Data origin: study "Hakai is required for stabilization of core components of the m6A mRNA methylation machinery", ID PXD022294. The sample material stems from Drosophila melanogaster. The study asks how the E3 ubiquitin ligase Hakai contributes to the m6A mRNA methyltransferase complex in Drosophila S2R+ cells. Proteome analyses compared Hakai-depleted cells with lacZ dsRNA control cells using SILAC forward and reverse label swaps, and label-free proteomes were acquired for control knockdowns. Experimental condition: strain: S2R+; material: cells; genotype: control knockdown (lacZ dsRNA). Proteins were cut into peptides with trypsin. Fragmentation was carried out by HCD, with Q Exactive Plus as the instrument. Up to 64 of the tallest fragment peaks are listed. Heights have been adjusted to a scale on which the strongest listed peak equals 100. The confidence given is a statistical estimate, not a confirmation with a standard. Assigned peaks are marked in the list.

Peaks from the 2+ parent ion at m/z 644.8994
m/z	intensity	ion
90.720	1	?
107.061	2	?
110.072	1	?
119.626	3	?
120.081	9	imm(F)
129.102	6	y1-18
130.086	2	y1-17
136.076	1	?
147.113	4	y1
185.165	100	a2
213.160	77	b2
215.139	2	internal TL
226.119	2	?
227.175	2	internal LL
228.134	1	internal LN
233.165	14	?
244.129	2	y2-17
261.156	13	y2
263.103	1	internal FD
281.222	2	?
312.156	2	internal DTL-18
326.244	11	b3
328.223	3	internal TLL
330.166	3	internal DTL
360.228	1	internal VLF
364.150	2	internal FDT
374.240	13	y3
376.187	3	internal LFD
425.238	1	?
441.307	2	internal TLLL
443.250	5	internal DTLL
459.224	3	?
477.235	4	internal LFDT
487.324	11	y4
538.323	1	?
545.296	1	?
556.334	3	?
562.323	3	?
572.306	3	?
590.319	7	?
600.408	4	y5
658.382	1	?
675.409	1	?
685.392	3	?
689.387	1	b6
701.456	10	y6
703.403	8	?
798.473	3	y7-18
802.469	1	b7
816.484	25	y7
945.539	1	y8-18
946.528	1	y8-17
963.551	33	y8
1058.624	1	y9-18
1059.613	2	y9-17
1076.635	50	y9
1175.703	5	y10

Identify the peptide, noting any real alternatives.
* IVLFDTLLLNK | high, 95%
* IVIFDTLLLNK | very low, 5%